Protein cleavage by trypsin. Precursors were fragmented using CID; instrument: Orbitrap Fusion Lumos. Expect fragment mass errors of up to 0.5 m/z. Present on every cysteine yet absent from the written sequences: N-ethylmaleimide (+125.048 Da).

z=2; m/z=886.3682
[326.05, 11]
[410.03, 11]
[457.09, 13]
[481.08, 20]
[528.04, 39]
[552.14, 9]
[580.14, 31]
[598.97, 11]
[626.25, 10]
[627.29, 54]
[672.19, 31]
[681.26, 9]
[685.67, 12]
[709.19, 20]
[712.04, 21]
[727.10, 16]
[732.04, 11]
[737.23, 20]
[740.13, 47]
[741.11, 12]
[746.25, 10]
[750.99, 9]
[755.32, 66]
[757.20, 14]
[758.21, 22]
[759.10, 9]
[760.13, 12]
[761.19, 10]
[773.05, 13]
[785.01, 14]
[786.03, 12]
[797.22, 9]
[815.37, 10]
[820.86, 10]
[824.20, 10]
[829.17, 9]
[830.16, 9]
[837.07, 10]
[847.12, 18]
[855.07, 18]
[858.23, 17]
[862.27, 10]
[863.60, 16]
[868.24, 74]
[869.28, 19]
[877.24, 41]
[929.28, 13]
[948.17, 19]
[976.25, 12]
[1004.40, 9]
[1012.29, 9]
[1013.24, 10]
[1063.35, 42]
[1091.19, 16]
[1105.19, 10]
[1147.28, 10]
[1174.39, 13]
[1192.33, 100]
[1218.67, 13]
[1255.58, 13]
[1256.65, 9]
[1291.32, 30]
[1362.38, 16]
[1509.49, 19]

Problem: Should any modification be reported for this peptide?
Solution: No.

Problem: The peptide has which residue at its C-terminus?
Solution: Arginine, R.

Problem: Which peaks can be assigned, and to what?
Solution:
732.04 → y4
847.12 → y5
948.17 → y6
1063.35 → y7
1192.33 → y8
1291.32 → y9
1362.38 → y10
1509.49 → y11
755.32 → y11++
410.03 → b3
481.08 → b4
580.14 → b5
709.19 → b6
824.20 → b7
829.17 → y5-H2O
552.14 → a5
681.26 → a6
1012.29 → a9
877.24 → prec-H2O++

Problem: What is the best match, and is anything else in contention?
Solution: VYFAVEDTDCCTR
Reliability: 0.99

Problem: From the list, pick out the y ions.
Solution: y4, y5, y6, y7, y8, y9, y10 and y11.